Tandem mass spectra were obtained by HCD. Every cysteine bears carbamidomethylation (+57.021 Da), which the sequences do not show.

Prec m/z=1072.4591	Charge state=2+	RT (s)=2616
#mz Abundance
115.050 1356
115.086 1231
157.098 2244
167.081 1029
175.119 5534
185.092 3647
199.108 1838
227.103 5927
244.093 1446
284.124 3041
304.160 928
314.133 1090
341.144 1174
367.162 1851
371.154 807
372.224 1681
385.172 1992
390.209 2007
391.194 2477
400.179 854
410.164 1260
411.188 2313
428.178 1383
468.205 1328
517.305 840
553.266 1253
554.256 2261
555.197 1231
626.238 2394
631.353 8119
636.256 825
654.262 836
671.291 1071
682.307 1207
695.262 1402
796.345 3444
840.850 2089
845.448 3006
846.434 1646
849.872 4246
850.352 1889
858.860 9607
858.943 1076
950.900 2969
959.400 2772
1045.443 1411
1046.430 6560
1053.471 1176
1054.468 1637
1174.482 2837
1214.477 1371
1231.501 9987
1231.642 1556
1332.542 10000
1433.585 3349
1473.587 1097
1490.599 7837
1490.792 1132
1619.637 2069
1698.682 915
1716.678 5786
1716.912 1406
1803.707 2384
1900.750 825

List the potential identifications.
GGEPSPEGTTGQSYNQYSQ(deam)R
Probability: 95%

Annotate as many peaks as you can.
- 115.050: b2
- 175.119: y1
- 244.093: b3
- 284.124: int(GEP)
- 304.160: y2
- 314.133: int(EPS)
- 341.144: b4
- 371.154: int(GEPS)
- 385.172: int(PEGT)
- 391.194: y3
- 400.179: a5
- 410.164: b5-H2O
- 411.188: int(EPSP)
- 428.178: b5
- 468.205: int(PSPEG)
- 554.256: y4
- 636.256: b7-H2O
- 654.262: b7
- 682.307: y5
- 796.345: y6
- 849.872: y15-H2O²⁺
- 850.352: y15-NH3²⁺
- 858.860: y15²⁺

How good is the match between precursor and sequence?
Taking 1072.4618 as the calculated m/z, the error equals -2.5 ppm.

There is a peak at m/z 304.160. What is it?
At m/z 304.160 the ion is y2, which denotes the last 2 residues (QR), charge 1+.

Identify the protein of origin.
Fibronectin (FN1, P02751), residues 2428 to 2447.